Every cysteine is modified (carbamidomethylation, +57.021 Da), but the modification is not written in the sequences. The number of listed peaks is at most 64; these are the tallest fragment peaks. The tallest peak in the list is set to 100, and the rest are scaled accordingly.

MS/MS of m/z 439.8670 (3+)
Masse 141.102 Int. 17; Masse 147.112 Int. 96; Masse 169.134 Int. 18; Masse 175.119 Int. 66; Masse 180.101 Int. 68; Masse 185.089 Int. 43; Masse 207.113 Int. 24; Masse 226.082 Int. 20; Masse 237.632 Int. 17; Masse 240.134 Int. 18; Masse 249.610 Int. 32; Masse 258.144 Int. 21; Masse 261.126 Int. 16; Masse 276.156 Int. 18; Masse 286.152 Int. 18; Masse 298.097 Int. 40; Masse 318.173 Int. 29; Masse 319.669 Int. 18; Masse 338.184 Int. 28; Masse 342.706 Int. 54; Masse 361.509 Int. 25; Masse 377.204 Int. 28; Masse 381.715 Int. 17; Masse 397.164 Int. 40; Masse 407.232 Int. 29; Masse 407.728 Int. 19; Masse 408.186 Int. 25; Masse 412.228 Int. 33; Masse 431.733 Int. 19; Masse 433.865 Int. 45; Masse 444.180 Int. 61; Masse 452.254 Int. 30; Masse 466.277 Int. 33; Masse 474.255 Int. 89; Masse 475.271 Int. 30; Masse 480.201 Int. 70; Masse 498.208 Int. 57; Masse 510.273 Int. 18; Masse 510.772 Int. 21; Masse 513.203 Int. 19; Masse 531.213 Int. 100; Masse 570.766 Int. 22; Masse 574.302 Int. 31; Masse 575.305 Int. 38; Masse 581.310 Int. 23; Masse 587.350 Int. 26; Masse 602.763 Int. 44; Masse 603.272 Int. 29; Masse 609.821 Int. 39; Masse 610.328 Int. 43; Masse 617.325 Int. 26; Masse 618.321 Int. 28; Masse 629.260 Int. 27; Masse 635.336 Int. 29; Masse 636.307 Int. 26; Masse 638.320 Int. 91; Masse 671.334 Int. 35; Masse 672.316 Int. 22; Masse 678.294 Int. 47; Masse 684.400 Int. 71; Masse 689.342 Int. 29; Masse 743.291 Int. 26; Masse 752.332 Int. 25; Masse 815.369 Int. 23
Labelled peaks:
| m/z | ion |
|---|---|
| 147.112 | y(1) |
| 276.156 | y(2) |
| 377.204 | y(3) |
| 474.255 | y(4) |
| 237.632 | y(4)++ |
| 575.305 | y(5) |
| 689.342 | y(6) |
| 298.097 | b(2) |
| 397.164 | b(3) |
| 498.208 | b(4) |
| 249.610 | b(4)++ |
| 629.260 | b(5) |
| 743.291 | b(6) |
| 258.144 | y(2)-H2O |
| 180.101 | y(3)-H2O++ |
| 671.334 | y(6)-H2O |
| 672.316 | y(6)-NH3 |
| 480.201 | b(4)-H2O |
| 513.203 | b(9)-NH3++ |
| 433.865 | precursor-H2O+++ |
Best candidate: HCVTMNTPTEK - secure
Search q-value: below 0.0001
Observed mass: 1316.579 Da
Looks chimeric with: RGDDSFGDKYR [z=3] - y(1) 175.119, y(2) 338.184, b(4) 444.180, y(3) 466.277, b(5) 531.213, y(5) 638.320

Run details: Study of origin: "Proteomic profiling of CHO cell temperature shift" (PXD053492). Derived from Cricetulus griseus. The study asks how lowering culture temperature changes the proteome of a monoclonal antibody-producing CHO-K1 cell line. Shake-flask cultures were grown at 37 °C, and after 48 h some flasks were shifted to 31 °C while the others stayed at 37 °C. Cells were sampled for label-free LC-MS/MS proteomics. Experimental condition: strain: CHO-K1 (monoclonal antibody producing); material: cells; medium: SFM-II; treatment: temperature shift to 31 °C. Proteins were digested with trypsin. MS instrument: Orbitrap Eclipse | fragmentation: HCD.